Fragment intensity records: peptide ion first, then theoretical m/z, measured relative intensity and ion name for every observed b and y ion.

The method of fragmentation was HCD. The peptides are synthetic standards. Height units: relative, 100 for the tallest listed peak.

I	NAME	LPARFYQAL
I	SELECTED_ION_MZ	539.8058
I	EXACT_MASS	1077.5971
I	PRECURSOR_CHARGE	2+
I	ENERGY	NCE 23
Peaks
483.264 | 100 y8 2+
474.259 | 99 b8 2+
876.473 | 88 b7
438.740 | 75 b7 2+
203.139 | 61 y2
947.510 | 47 b8
965.520 | 41 y8
132.102 | 30 y1
748.414 | 29 b6
868.468 | 27 y7
211.144 | 9 b2
331.198 | 8 y3
585.351 | 8 b5
438.282 | 6 b4
797.430 | 4 y6
494.261 | 3 y4
374.711 | 2 b6 2+
641.329 | 2 y5
282.181 | 2 b3

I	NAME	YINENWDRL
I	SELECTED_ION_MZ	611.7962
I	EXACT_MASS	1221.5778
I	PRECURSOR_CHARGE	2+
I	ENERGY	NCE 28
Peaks
946.438 | 100 y7
703.352 | 16 y5
832.395 | 15 y6
277.155 | 14 b2
589.309 | 10 y4
1059.522 | 8 y8
288.203 | 6 y2
403.230 | 5 y3
391.198 | 4 b3
520.240 | 2 b4
473.723 | 2 y7 2+
530.265 | 1 y8 2+
546.249 | 1 b8 2+

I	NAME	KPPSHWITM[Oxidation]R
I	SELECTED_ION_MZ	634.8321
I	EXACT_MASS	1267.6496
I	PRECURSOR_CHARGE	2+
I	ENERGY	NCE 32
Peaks
570.785 | 100 y9 2+
1043.509 | 26 y8
522.258 | 15 y8 2+
226.155 | 13 b2
175.119 | 9 y1
722.365 | 6 y5
859.424 | 5 y6
1140.562 | 4 y9
430.216 | 3 y6 2+
946.456 | 3 y7
423.202 | 2 y3
733.378 | 2 b6
547.299 | 2 b5

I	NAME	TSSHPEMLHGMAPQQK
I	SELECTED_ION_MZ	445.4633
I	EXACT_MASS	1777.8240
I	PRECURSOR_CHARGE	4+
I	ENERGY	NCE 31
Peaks
683.834 | 100 y12 2+
500.283 | 82 y4
759.382 | 57 y7
559.933 | 43 y15 3+
501.911 | 33 y13 3+
571.320 | 30 y5
448.724 | 29 y8 2+
539.243 | 20 b10 2+
147.113 | 20 y1
275.171 | 19 y2
403.230 | 19 y3
456.225 | 18 y12 3+
896.441 | 17 y8
640.282 | 13 b12 2+
702.360 | 13 y6
250.645 | 12 y4 2+
570.786 | 11 y10 2+
635.308 | 11 y11 2+
189.087 | 10 b2
530.922 | 9 y14 3+
510.732 | 7 b9 2+
604.763 | 7 b11 2+
207.093 | 6 b4 2+
770.314 | 6 b7
413.178 | 6 b4
359.831 | 5 b10 3+
752.363 | 4 y13 2+
1009.525 | 4 y9
505.266 | 4 y9 2+
883.398 | 4 b8
340.824 | 3 b9 3+
1140.565 | 3 y10
639.273 | 3 b6
839.395 | 2 y15 2+
320.140 | 2 b6 2+
286.164 | 2 y5 2+
427.190 | 1 b12 3+
688.808 | 1 b13 2+
442.203 | 1 b8 2+
1269.608 | 1 y11
403.511 | 1 b11 3+
380.195 | 1 y7 2+

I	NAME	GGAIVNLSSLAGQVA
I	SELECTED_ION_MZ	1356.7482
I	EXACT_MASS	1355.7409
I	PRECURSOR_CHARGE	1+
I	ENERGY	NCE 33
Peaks
299.171 | 100 b4
625.367 | 55 b7
398.240 | 44 b5
186.087 | 33 b3
512.283 | 23 b6
317.182 | 20 y3
799.431 | 20 b9

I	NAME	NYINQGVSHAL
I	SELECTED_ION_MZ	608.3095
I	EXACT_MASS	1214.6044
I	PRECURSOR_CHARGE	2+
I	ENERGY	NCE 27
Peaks
825.421 | 100 y8
938.505 | 80 y9
278.114 | 73 b2
391.198 | 45 b3
583.320 | 33 y6
427.230 | 22 y4
711.378 | 13 y7
340.198 | 10 y3
551.288 | 6 y10 2+
469.756 | 5 y9 2+
633.299 | 5 b5
505.241 | 5 b4
526.298 | 4 y5
356.193 | 3 y7 2+
413.214 | 3 y8 2+
132.102 | 3 y1
203.139 | 3 y2
789.389 | 2 b7
1101.569 | 2 y10
507.244 | 2 b9 2+

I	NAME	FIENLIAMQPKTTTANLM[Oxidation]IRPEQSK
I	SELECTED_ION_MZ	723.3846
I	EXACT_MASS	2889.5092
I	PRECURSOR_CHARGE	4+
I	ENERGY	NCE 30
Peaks
877.460 | 100 y23 3+
261.160 | 81 b2
915.991 | 79 y16 2+
758.736 | 73 y20 3+
721.042 | 67 y19 3+
834.445 | 41 y22 3+
1081.059 | 31 y19 2+
697.363 | 28 y18 3+
147.113 | 22 y1
796.431 | 22 y21 3+
617.329 | 20 b5
1045.540 | 20 y18 2+
610.996 | 19 y16 3+
504.245 | 19 b4
1137.601 | 15 y20 2+
390.202 | 15 b3
915.475 | 14 b24 3+
803.417 | 12 y14 2+
980.020 | 11 y17 2+
234.145 | 11 y2
702.369 | 11 y12 2+
744.400 | 11 y6
744.400 | 11 b13 2+
588.299 | 11 y5
867.464 | 9 y15 2+
362.203 | 5 y3
616.327 | 4 y10 2+
246.127 | 4 y4 2+

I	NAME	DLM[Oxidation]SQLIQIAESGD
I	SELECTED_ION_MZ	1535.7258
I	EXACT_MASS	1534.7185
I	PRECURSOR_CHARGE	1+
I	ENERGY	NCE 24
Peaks
1058.555 | 100 b9
817.412 | 80 b7
704.328 | 59 b6
945.471 | 44 b8
945.489 | 44 y9
719.321 | 40 y7
1129.592 | 25 b10
591.244 | 23 b5
1258.635 | 20 b11

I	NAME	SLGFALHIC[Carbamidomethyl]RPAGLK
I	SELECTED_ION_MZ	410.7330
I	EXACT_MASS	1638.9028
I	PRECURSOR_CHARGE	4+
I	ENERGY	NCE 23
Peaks
480.603 | 100 y13 3+
618.356 | 25 y11 2+
526.295 | 13 y9 2+
582.837 | 10 y10 2+
201.123 | 9 b2
461.596 | 7 y12 3+
412.573 | 7 y11 3+
457.766 | 4 y8 2+
518.298 | 3 y14 3+
388.894 | 2 y10 3+
147.113 | 2 y1
401.224 | 2 y7 2+
720.401 | 1 y13 2+
351.199 | 1 y9 3+
691.890 | 1 y12 2+
485.308 | 1 y5
258.145 | 1 b3
914.524 | 1 y8
801.440 | 1 y7
578.308 | 1 b10 2+
589.334 | 1 b6
498.606 | 1 b14 3+
321.208 | 1 y6 2+
460.912 | 1 b13 3+
260.197 | 1 y2
317.218 | 1 y3

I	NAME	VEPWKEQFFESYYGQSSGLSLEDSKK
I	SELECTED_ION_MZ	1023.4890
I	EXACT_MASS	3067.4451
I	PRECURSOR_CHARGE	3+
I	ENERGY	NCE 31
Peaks
1150.595 | 100 y11
1335.675 | 99 y13
229.118 | 86 b2
806.425 | 75 y7
1063.563 | 65 y10
976.531 | 58 y9
362.240 | 49 y3
606.309 | 40 y5
1498.738 | 36 y14
477.267 | 31 y4
719.393 | 30 y6
668.341 | 19 y13 2+
749.873 | 18 y14 2+
919.509 | 17 y8
1278.654 | 17 y12
704.333 | 14 b11 2+
1044.515 | 13 b8
897.446 | 13 b7
147.113 | 13 y1
275.208 | 12 y2
1407.658 | 12 b11
939.442 | 11 y17 2+
1320.626 | 11 b10
575.801 | 10 y11 2+
769.388 | 10 b6
326.171 | 10 b3
1420.674 | 9 y24 2+
1215.061 | 7 y21 2+
1086.510 | 7 y19 2+
831.404 | 6 y15 2+
532.285 | 6 y10 2+

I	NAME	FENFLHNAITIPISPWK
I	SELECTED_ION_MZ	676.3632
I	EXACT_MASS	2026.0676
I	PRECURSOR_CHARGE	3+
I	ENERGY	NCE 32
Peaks
727.414 | 100 y6
430.245 | 34 y3
517.277 | 29 y4
364.211 | 28 y6 2+
973.453 | 23 b8
941.545 | 19 y8
277.118 | 12 b2
1086.537 | 12 b9
487.230 | 9 b8 2+
1187.584 | 9 b10
902.416 | 8 b7
333.192 | 8 y2
630.361 | 7 y5
451.711 | 7 b7 2+
840.498 | 7 y7
788.373 | 7 b6
594.296 | 4 b10 2+
147.113 | 2 y1
1239.710 | 2 y11
1125.667 | 2 y10
1054.630 | 2 y9
391.161 | 2 b3
940.507 | 2 y16 2+
688.888 | 2 y12 2+
538.230 | 1 b4

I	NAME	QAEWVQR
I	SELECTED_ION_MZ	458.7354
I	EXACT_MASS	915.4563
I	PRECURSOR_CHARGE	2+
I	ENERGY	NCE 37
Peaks
402.246 | 100 y3
588.325 | 84 y4
175.119 | 69 y1
303.178 | 69 y2
717.368 | 60 y5
788.405 | 21 y6
200.103 | 9 b2
329.146 | 5 b3
294.666 | 1 y4 2+
742.352 | 1 b6
614.293 | 1 b5

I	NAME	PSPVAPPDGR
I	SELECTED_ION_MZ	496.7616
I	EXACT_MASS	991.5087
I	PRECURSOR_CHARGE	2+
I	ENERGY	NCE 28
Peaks
404.719 | 100 y8 2+
541.273 | 40 y5
612.310 | 29 y6
808.431 | 17 y8
452.250 | 11 b5
185.092 | 11 b2
448.235 | 8 y9 2+
232.140 | 8 y2
381.213 | 6 b4
711.378 | 6 y7
271.140 | 4 y5 2+
895.463 | 4 y9
444.220 | 2 y4
306.659 | 2 y6 2+
347.167 | 2 y3
282.145 | 1 b3
761.383 | 1 b8
356.193 | 1 y7 2+
549.303 | 1 b6
175.119 | 1 y1

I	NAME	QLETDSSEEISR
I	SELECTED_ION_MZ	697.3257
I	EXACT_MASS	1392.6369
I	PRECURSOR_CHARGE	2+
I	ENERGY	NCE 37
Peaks
807.384 | 100 y7
1152.501 | 61 y10
1023.459 | 60 y9
922.411 | 49 y8
720.352 | 35 y6
504.278 | 35 y4
375.235 | 31 y3
262.151 | 30 y2
175.119 | 28 y1
242.150 | 20 b2
633.320 | 20 y5
371.193 | 11 b3
1265.586 | 7 y11
472.240 | 1 b4